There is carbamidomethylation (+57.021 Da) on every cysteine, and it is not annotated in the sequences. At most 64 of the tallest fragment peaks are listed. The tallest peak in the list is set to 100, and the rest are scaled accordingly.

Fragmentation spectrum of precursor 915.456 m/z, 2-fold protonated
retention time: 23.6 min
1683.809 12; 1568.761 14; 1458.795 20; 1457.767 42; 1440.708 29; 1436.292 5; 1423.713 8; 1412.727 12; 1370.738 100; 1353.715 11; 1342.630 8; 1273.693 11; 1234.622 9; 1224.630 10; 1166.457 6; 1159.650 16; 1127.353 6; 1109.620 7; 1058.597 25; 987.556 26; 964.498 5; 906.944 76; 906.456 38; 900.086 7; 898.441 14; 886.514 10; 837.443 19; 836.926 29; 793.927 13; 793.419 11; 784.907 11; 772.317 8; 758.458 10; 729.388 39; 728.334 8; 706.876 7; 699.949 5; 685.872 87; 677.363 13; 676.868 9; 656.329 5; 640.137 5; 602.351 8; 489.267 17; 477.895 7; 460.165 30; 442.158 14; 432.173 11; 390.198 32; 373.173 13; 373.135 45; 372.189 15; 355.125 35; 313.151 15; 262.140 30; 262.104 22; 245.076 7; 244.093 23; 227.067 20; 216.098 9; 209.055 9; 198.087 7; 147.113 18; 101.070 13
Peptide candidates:
  [+42.0106]-DSQSPNTATQRIVQDK | 99%
Mods: acetylation on the N-terminus
Chemical formula: C74H124N24O30
Monoisotopic mass: 1828.8915 Da
Backbone bonds with an ion: 15 of 15
Protein: Transportin-2 (TNPO2, O14787)
Location: 19-34
What each peak is:
1683.809 12 b15; 1568.761 14 b14; 1458.795 20 ?; 1457.767 42 y13; 1440.708 29 b13; 1436.292 5 ?; 1423.713 8 ?; 1412.727 12 ?; 1370.738 100 y12; 1353.715 11 y12-NH3; 1342.630 8 ?; 1273.693 11 y11; 1234.622 9 ?; 1224.630 10 ?; 1166.457 6 ?; 1159.650 16 y10; 1127.353 6 ?; 1109.620 7 ?; 1058.597 25 y9; 987.556 26 y8; 964.498 5 ?; 906.944 76 precursor-NH3^2; 906.456 38 precursor-H2O^2; 900.086 7 ?; 898.441 14 ?; 886.514 10 y7; 837.443 19 ?; 836.926 29 y15^2; 793.927 13 y14^2 iso1; 793.419 11 y14^2; 784.907 11 y14-NH3^2; 772.317 8 b7; 758.458 10 y6; 729.388 39 y13^2; 728.334 8 ?; 706.876 7 ?; 699.949 5 ?; 685.872 87 y12^2; 677.363 13 y12-NH3^2; 676.868 9 y12-H2O^2; 656.329 5 ?; 640.137 5 ?; 602.351 8 y5; 489.267 17 y4; 477.895 7 ?; 460.165 30 b4; 442.158 14 b4-H2O; 432.173 11 a4; 390.198 32 y3; 373.173 13 y3-NH3; 373.135 45 b3; 372.189 15 y3-H2O; 355.125 35 b3-H2O; 313.151 15 QSP internal; 262.140 30 y2; 262.104 22 ?; 245.076 7 b2; 244.093 23 QD internal; 227.067 20 b2-H2O; 216.098 9 SQ internal; 209.055 9 ?; 198.087 7 SQ-H2O internal; 147.113 18 y1; 101.070 13 imm. Q

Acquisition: This sample is of Homo sapiens origin. Protease for the digest: trypsin. How were the ions fragmented? By HCD.